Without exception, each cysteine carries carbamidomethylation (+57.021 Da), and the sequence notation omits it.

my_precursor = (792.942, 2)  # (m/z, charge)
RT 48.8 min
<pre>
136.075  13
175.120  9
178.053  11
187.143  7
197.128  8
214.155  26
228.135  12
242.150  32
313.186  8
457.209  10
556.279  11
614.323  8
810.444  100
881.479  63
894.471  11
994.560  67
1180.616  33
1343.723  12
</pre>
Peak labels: 175.120 y1+ +R, 614.323 y5+, 810.444 y7+ +PV, 881.479 y8+ +A, 994.560 y9+ +L, 1343.723 y12+ +YSV, 242.150 b2+ +QL, 214.155 a2+, 197.128 int PV, 228.135 int NL, 136.075 immonium Y
Peptide: QLYSVLAPVPNLDR [0.90]
PTMs: none
Formula: C72H117N19O21
Theoretical neutral mass: 1583.8671 Da
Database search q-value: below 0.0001
Species: Amycolatopsis mediterranei
Observed mass: 1583.869 Da
Order taken from the database: Q1-L2, Y3-V5, P8-V9, P10-D13

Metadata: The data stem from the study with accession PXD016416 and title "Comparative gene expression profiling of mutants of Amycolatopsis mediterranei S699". The specimen is from Amycolatopsis mediterranei S699. Sample conditions: material: cells. Proteins were subjected to digestion with trypsin. The instrument was Q Exactive.